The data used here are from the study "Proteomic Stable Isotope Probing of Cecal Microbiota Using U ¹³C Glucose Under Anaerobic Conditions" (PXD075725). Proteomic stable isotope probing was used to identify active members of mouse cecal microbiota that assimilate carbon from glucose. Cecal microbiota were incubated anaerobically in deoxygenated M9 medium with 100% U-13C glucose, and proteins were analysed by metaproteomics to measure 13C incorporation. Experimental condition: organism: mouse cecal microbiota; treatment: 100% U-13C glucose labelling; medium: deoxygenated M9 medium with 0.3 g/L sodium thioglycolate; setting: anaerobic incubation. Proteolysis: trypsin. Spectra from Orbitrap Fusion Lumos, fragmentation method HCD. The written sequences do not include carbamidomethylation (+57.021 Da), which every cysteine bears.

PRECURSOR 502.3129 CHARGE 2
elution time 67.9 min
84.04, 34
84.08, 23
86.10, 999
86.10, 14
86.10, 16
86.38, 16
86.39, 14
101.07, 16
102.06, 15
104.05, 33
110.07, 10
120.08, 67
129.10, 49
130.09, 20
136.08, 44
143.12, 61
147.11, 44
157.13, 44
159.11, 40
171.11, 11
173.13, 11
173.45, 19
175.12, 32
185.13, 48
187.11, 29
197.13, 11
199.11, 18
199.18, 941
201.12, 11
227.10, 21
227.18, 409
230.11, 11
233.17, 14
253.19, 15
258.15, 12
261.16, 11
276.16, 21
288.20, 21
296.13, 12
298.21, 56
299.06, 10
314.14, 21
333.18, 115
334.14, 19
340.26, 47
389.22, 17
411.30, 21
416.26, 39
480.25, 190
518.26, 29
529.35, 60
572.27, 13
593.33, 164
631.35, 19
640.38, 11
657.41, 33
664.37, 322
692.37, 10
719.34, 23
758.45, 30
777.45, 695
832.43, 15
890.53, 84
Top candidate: LLLAIFGEK, 99%
Formula: C49H82N10O12
Calculated monoisotopic mass: 1002.6114 Da
Matched intensity: 85%
Bonds covered: 8 of 8
Neutral mass: 1002.611 Da
Residues the ladder does not order: none
Peak annotations:
86.10	imm(L/I)
199.18	a2
777.45	y7
227.18	b2
664.37	y6
480.25	y4
593.33	y5
333.18	y3
890.53	y8
120.08	imm(F)
298.21	internal LLA
129.10	y1-H2O
185.13	internal LA
340.26	b3
147.11	y1
157.13	internal LA-CO
84.04	imm(E-H2O)
84.08	imm(K-NH3)
411.30	b4
276.16	y2
130.09	y1-NH3
334.14	internal FGE
102.06	imm(E)
233.17	internal IF-CO
258.15	y2-H2O
261.16	internal IF